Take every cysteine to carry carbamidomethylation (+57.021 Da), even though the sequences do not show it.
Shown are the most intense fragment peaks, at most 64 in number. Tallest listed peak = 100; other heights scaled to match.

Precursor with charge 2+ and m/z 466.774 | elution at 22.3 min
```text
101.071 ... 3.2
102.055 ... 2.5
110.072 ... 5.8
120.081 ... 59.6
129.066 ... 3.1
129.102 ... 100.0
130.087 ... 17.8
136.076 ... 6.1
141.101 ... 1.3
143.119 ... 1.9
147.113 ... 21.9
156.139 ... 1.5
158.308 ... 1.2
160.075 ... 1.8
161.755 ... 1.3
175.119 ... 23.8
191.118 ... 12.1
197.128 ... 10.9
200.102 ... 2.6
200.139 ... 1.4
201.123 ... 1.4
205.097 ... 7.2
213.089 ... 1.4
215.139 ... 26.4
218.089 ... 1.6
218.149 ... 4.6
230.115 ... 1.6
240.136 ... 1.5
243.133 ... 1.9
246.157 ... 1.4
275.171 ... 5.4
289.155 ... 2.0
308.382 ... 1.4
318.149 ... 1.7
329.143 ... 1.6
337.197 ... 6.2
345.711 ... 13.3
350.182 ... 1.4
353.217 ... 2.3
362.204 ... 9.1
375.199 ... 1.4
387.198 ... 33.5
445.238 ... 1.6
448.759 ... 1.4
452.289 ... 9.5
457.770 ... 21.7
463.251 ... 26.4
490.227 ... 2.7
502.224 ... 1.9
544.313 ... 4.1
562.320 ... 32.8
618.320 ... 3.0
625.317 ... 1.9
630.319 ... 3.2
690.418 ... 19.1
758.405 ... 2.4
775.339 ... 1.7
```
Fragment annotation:
- 147.113: y1 +K
- 218.149: y2 +A
- 275.171: y3 +G
- 362.204: y4 +S
- 463.251: y5 +T
- 562.320: y6 +V
- 690.418: y7 +K
- 345.711: y7²⁺
- 243.133: b2 +EI
- 129.102: y1-H2O
- 130.087: y1-NH3
- 200.139: y2-H2O
- 201.123: y2-NH3
- 445.238: y5-H2O
- 544.313: y6-H2O
- 337.197: y7-NH3²⁺
- 353.217: b3-H2O
- 452.289: b4-H2O
- 102.055: a1
- 215.139: a2
- 457.770: parent-H2O²⁺
- 101.071: internal GA-CO
- 129.066: internal GA
Suggested sequence: EIKVTSGAK
Confidence: 0.99
Alternative assignments: none in contention
Modifications: none | Calculated monoisotopic mass: 931.5338 Da | Intensity explained: 62% | Cleavages seen: 7 of 8 | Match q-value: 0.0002 | From protein: Ubiquitin domain-containing protein UBFD1 (UBFD1, O14562) | Location: 141-149 | Taxon: Homo sapiens | Order not fixed by the main ion series: E1-I2

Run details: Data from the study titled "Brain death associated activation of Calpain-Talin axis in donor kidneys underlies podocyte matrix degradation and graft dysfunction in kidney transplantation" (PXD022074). The specimen is from Homo sapiens. The digest was prepared with trypsin. Instrument = Q Exactive HF.